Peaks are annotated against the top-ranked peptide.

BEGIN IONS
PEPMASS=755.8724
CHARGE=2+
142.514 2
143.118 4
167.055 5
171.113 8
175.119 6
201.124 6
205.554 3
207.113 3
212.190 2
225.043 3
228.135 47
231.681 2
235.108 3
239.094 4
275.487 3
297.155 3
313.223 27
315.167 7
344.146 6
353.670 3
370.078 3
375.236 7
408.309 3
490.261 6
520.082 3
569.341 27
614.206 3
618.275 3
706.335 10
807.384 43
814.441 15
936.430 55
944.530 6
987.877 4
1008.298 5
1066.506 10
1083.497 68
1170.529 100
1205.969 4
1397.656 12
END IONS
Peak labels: 1170.529 (y10), 1083.497 (y9), 936.430 (y8), 228.135 (b3), 807.384 (y7), 1397.656 (y13), 706.335 (y6), 171.113 (b2), 315.167 (GGLS internal), 375.236 (y3), 175.119 (y1), 201.124 (LS internal), 490.261 (y4), 143.118 (a2), 235.108 (SF internal), 207.113 (SF-28 internal)
Peptide: IGGLSFETTDDSLR
Confidence in the match: secure
Precursor mass error: -0.6 ppm | Matched intensity: 72% | Cleavages seen: 11 of 13 | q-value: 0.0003 | Observed mass: 1509.730 Da | Order taken from the database: T9-D10, S12-L13

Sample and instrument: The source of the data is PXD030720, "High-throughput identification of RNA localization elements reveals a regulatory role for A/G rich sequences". Sample from Mus musculus. Recorded for this sample: material: RNA pull-down eluate from differentiated neuronal cell lysate; extract: desthiobiotinylated RNA affinity purification. Proteins were cut into peptides with trypsin. The instrument in this experiment was Q Exactive HF. Processing: isotope clusters collapsed and converted to charge 1; other peaks left as measured.